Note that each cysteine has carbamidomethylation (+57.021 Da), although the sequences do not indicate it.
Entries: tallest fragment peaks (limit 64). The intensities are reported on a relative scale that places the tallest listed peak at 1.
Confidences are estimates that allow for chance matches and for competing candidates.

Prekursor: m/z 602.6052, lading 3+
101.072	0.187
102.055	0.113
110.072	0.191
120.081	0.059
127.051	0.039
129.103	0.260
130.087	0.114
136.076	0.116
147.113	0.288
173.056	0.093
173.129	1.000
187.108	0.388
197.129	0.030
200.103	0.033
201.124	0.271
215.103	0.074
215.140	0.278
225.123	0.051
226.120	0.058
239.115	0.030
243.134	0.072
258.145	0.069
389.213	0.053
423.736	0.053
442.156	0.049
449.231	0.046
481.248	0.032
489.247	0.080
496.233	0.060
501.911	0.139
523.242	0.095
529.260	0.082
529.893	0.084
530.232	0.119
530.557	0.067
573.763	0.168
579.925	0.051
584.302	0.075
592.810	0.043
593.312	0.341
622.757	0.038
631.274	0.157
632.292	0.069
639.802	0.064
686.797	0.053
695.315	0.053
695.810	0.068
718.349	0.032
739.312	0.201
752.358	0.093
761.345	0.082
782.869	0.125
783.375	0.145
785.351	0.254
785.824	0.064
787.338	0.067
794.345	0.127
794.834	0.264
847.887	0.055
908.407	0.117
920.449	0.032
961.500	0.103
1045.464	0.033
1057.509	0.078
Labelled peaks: 147.113 [y1]; 389.213 [y3]; 632.292 [y5]; 908.407 [y7]; 573.763 [y9²⁺]; 631.274 [y10²⁺]; 695.810 [y11²⁺]; 739.312 [y12²⁺]; 201.124 [b2]; 761.345 [b7]; 1045.464 [b9]; 523.242 [b9²⁺]; 129.103 [y1-H2O]; 130.087 [y1-NH3]; 258.145 [y2-NH3]; 622.757 [y10-NH3²⁺]; 686.797 [y11-H2O²⁺]; 794.345 [y13-H2O²⁺]; 794.834 [y13-NH3²⁺]; 173.129 [a2]; 239.115 [internal TH]; 101.072 [Q immonium]; 102.055 [E immonium]; 110.072 [H immonium]; 120.081 [F immonium]
Putative peptide: SLQSEN[Deamidated]THFENENQK
Confidence in the match: 0.99
Mass error: +4.1 ppm | Share of listed intensity explained: 52% | Bonds covered: 11 of 14 | Order not fixed by the main ion series: S1-L2, N11-E12, N13-Q14

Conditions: The biological material was derived from Homo sapiens. The sample: material: colorectal tissue, microdissected cells (FFPE); clinical group: adenoma. Method used for fragmentation: HCD.